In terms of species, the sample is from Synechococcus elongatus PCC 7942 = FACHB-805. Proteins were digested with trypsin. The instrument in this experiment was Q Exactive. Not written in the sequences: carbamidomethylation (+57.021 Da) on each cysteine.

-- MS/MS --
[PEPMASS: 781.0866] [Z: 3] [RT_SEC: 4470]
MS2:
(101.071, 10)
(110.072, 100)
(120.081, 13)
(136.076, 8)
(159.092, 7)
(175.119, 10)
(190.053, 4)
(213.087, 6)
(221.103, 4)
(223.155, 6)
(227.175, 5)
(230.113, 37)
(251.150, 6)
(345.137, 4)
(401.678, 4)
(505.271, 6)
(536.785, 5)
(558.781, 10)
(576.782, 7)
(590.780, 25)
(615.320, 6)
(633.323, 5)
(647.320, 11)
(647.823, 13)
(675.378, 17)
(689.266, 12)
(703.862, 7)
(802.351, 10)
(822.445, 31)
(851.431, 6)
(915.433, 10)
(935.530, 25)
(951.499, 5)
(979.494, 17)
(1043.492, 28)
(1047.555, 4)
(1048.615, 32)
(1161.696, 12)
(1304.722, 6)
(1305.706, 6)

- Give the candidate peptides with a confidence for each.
  (+42.01)-M(+15.99)DRNNLLQHLLIFGIGTTAR (almost certain, 99%)

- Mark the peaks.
  y1 175.119, y5 505.271, y7 675.378, y8 822.445, y9 935.530, y10 1048.615, y11 1161.696, b1 190.053, b5 689.266, b5++ 345.137, b6 802.351, b6++ 401.678, b7 915.433, b8 1043.492, b9++ 590.780, b10++ 647.320, b11++ 703.862, b7-CH4SO 851.431, b8-CH4SO 979.494, internal-HL-CO 223.155, internal-LL 227.175, internal-HL 251.150, imm(Q) 101.071, imm(H) 110.072, imm(F) 120.081, b10++ iso1 647.823

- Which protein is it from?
  Phasin family protein (Synpcc7942_2355, Q31KN4), residues 1 to 20.